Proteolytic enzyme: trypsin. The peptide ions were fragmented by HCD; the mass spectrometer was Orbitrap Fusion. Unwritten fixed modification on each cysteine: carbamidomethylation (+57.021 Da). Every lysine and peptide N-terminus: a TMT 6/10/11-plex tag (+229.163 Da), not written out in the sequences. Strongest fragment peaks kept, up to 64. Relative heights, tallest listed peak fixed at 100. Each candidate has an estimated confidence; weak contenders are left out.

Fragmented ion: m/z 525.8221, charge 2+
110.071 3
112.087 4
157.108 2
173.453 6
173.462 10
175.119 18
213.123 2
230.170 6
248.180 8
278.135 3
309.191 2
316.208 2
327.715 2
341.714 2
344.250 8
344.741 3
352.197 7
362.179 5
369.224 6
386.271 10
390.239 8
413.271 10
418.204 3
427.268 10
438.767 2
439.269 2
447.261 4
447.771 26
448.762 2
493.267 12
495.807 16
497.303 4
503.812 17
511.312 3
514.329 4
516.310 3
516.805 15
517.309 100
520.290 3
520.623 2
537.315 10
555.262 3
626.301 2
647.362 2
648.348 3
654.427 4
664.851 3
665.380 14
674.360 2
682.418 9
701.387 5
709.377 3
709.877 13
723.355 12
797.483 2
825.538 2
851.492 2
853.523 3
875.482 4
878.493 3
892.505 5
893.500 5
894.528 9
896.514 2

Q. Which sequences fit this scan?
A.
#1 RQPAPPR: 95%

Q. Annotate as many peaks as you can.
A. [(175.119, "y1"), (369.224, "y3"), (537.315, "y5"), (665.380, "y6"), (386.271, "b1"), (514.329, "b2"), (682.418, "b4"), (341.714, "b4²⁺"), (390.239, "b5²⁺"), (438.767, "b6²⁺"), (157.108, "y1-H2O"), (352.197, "y3-NH3"), (520.290, "y5-NH3"), (648.348, "y6-NH3"), (497.303, "b2-NH3"), (654.427, "a4"), (517.309, "parent-NH3²⁺"), (112.087, "imm R-NH3"), (230.170, "cleaved tag"), (439.269, "b6²⁺ 13C")]